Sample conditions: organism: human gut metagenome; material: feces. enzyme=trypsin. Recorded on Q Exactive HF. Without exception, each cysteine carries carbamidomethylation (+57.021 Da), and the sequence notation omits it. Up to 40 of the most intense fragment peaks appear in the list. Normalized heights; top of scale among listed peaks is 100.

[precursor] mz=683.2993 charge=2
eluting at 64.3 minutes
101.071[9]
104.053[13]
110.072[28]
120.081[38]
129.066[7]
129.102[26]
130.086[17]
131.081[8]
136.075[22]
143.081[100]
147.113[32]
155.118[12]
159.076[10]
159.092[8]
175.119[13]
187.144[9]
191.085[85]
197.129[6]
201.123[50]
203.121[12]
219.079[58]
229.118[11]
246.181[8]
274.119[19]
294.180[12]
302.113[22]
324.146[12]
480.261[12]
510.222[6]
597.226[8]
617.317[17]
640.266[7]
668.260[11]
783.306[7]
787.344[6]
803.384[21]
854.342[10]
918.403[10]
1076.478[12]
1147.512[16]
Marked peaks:
147.113: y1 +K
294.180: y2 +F
480.261: y3 +W
617.317: y4 +H
803.384: y6 +AD
918.403: y7 +D
1076.478: y9 +GT
1147.512: y10 +A
219.079: b2 +SM
129.102: y1-H2O
130.086: y1-NH3
191.085: a2
101.071: internal AG-CO
129.066: internal AG
131.081: internal GT-CO
159.076: internal GT
324.146: internal HW
104.053: immonium M
110.072: immonium H
120.081: immonium F
159.092: immonium W
ID: SMAGTDADHWFK (high, 99%)
PTMs: none | Elemental formula: C60H84N16O19S | Bond coverage: 8 of 11 | Observed mass: 1364.584 Da | Residues whose order the peaks leave open: S1-M2, G4-T5, A7-D8